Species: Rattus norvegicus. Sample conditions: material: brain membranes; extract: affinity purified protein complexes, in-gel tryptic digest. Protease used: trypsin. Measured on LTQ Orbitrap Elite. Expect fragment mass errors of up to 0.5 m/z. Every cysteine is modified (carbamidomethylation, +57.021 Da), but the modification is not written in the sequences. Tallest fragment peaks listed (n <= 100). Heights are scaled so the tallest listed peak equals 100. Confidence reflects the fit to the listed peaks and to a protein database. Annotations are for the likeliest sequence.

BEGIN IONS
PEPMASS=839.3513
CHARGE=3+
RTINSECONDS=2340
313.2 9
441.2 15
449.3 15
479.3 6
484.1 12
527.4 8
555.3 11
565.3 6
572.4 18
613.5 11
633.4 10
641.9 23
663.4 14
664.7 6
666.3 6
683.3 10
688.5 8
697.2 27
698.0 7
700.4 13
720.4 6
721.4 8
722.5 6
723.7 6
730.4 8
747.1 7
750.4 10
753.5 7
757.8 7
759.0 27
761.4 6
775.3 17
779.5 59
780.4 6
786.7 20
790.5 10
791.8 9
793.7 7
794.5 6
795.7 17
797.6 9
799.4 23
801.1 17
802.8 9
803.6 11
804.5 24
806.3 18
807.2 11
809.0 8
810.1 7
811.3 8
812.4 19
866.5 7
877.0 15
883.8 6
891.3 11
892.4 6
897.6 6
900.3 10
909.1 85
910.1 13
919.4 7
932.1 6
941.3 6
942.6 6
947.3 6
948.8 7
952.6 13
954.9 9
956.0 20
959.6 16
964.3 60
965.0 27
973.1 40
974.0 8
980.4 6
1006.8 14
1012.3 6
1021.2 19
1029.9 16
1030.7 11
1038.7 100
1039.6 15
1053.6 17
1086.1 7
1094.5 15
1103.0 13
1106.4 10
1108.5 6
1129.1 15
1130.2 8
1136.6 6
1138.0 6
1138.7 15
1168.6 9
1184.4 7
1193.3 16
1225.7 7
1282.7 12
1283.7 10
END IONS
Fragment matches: no ion series assigned
Candidates, best first: unassigned
Measured neutral mass: 2515.032 Da